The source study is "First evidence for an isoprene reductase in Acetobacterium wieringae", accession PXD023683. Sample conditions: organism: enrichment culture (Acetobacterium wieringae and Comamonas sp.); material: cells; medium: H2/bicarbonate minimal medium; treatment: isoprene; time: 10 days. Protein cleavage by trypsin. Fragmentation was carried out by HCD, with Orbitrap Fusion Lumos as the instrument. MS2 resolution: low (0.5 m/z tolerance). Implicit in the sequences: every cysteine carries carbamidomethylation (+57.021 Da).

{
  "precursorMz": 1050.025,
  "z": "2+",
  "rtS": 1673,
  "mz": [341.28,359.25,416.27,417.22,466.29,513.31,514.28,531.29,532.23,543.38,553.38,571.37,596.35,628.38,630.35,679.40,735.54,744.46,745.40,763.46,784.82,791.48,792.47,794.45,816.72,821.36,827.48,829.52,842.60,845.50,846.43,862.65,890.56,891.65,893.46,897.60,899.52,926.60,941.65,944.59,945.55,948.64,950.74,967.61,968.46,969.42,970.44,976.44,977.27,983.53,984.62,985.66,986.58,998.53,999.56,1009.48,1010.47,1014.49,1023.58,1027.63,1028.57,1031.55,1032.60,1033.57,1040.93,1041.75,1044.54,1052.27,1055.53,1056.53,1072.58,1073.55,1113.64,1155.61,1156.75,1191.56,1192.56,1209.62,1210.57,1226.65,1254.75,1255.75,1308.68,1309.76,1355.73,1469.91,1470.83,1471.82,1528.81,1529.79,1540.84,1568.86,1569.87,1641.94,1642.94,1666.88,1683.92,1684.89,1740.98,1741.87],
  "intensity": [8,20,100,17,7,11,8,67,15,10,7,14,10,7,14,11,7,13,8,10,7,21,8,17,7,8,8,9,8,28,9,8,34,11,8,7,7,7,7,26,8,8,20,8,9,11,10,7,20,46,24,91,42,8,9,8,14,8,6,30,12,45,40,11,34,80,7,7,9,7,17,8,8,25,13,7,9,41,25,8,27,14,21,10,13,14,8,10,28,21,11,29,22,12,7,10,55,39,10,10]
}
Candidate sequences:
  KAEELGYVHQVTNVDGPDK, 99%
Mods: none
Chemical formula: C91H143N25O32
Monoisotopic mass: 2098.0331 Da
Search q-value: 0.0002
Precursor neutral mass: 2098.035 Da
Assigned peaks:
y3	359.25
y4	416.27
y5	531.29
y6	630.35
y7	744.46
y8	845.50
y9	944.59
y10	1072.58
y11	1209.62
y12	1308.68
y13	1471.82
y14	1528.81
y15	1641.94
y15^2	821.36
y17^2	950.74
b5	571.37
b6	628.38
b7	791.48
b8	890.56
b9	1027.63
b10	1155.61
b11	1254.75
b12	1355.73
b13	1469.91
b13^2	735.54
b14	1568.86
b15	1683.92
b15^2	842.60
b16	1740.98
y3-H2O	341.28
y5-H2O	513.31
y8-H2O	827.48
y9-H2O	926.60
y10-NH3	1055.53
y11-H2O	1191.56
y17-H2O^2	941.65
b5-H2O	553.38
b9-H2O	1009.48
b9-NH3	1010.47
b15-NH3	1666.88
a5	543.38
a7	763.46
a9	999.56
a11	1226.65
a14	1540.84
b18^2 or y18-H2O^2	977.27
precursor-H2O^2	1040.93
y4+i	417.22
y5+i	532.23
b7+i	792.47
y8+i	846.43
b8+i	891.65
y9+i	945.55
b9+i	1028.57
y10-NH3+i	1056.53
y10+i	1073.55
b10+i	1156.75
y11+i	1210.57
b11+i	1255.75
y12+i	1309.76
b13+i	1470.83
y14+i	1529.79
b14+i	1569.87
y15+i	1642.94
b15+i	1684.89
b16+i	1741.87